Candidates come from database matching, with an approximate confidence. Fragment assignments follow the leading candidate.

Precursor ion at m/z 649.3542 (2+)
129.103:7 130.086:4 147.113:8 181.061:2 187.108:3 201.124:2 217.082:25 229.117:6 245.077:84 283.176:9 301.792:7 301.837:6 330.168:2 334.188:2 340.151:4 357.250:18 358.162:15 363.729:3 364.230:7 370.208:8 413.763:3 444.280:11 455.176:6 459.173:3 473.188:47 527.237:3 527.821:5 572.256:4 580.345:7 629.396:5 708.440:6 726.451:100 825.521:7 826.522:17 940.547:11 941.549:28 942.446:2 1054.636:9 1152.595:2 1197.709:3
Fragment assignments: y1 at 147.113 | y3 at 357.250 | y4 at 444.280 | y6 at 629.396 | y7 at 726.451 | y7^2+ at 363.729 | y8 at 825.521 | y9 at 940.547 | b2 at 245.077 | b3 at 358.162 | b4 at 473.188 | b5 at 572.256 | y1-18 at 129.103 | y1-17 at 130.086 | y7-18 at 708.440 | b3-18 at 340.151 | b4-18 at 455.176 | a2 at 217.082 | a3 at 330.168 | int LD-28 at 201.124 | int LD at 229.117 | int PGK at 283.176 | int PGKS at 370.208 | int PGKSPL at 580.345
Best match: DELDVPGKSPLK
ID confidence: 0.99
Not ruled out: none
Theoretical neutral mass: 1296.6925 Da | Bond coverage: 8 of 11 | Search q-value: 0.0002 | Protein: Phosphatidylglycerol/phosphatidylinositol transfer protein (SMACR_01756, A0A8S9A4E4) | Position in protein: 30-41 | Organism: Sordaria macrospora | Termini: one end was not made by the enzyme

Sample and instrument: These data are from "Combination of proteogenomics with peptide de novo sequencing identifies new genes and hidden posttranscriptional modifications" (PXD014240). The sample originates from Sordaria macrospora. Experimental condition: strain: R19027 (wild type); genotype: wild type; genome: PRJNA391581; material: mycelium; time: 7 days; medium: BMM liquid medium; method: trypsin digestion, pH 8. The sample was digested using trypsin.